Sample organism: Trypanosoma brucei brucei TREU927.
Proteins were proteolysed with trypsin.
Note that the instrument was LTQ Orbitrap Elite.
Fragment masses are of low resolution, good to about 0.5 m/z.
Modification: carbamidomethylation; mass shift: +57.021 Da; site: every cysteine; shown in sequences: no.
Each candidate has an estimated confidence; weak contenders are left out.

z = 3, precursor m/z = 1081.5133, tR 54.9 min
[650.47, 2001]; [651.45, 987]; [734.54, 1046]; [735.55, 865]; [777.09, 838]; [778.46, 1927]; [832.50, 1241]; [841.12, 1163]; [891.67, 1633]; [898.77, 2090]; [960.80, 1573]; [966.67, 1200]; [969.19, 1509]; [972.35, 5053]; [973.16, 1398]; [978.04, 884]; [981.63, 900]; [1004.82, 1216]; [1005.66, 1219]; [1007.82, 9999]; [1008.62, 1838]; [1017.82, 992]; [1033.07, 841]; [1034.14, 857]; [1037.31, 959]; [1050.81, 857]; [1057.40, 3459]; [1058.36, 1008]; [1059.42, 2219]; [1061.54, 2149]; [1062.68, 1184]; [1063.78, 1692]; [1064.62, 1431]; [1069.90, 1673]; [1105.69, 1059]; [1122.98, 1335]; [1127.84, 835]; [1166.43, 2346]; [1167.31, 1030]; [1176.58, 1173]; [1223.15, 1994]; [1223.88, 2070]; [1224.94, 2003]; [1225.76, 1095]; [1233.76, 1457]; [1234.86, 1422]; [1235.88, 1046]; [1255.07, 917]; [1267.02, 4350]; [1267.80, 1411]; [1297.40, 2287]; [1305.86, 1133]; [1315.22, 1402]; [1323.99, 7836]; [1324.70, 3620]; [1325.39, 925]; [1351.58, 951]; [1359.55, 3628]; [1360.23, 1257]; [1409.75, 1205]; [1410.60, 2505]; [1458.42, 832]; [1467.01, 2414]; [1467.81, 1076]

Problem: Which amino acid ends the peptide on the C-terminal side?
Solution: It is arginine (R).

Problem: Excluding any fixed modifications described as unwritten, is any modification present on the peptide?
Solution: No reportable modification.

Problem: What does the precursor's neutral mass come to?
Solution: 3241.518 Da [(m/z − 1.00728) × 3].

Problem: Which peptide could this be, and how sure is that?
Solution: YFNTANSNSMVAFDQNDVPHVIGSGSLTTR
How sure: 99%

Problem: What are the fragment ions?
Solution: 777.09 y15++, 778.46 y8, 841.12 y16++, 891.67 y9, 898.77 y17++, 960.80 b17++, 972.35 y18++, 981.63 b9-H2O, 1007.82 y19++, 1057.40 y20++, 1122.98 y21++, 1127.84 y11, 1166.43 y22++, 1267.02 y24++, 1323.99 y13 or y25++, 1359.55 y26++, 1409.75 y27++, 1467.01 y28++

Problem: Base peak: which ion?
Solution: Assignment for m/z 1007.82: y19++, i.e. the last 19 residues (AFDQNDVPHVIGSGSLTTR), charge 2+.

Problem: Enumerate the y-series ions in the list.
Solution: y8, y9, y11, y15, y16, y17, y18, y19, y20, y21, y22, y24, y26, y27 and y28.

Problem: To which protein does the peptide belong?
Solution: Uncharacterized protein (Tb04.2H8.1250, Q583V6), residues 274 to 303.

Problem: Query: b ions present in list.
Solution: b17.